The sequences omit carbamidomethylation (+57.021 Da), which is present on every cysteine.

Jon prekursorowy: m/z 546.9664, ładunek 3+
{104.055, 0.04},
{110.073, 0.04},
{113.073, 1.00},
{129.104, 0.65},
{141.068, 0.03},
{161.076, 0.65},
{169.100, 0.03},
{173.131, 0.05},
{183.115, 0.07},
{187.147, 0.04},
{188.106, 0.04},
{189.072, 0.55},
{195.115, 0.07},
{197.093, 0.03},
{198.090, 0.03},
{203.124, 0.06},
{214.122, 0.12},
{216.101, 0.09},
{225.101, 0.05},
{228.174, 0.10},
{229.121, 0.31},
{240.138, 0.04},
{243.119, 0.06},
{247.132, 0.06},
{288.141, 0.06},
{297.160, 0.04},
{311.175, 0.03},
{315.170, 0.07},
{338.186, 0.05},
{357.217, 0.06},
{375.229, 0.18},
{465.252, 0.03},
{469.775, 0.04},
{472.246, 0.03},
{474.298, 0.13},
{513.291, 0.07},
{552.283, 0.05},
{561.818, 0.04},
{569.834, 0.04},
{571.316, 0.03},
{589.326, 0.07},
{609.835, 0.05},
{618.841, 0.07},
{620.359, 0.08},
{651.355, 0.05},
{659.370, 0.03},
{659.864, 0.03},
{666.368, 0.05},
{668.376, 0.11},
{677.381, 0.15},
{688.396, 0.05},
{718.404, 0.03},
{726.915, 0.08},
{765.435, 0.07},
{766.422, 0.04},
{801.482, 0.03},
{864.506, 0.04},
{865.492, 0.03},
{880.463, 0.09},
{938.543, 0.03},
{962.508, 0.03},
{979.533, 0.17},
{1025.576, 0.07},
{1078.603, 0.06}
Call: unidentified
Precursor neutral mass: 1637.877 Da

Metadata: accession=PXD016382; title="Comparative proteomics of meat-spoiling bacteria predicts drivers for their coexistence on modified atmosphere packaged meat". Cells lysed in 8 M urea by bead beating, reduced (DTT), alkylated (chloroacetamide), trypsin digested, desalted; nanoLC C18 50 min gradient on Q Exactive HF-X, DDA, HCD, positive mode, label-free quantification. The sample: material: bacterial cells; medium: meat simulation medium; time: exponential growth phase. Proteolytic enzyme: trypsin. Instrument = Q Exactive HF-X; fragmentation = HCD.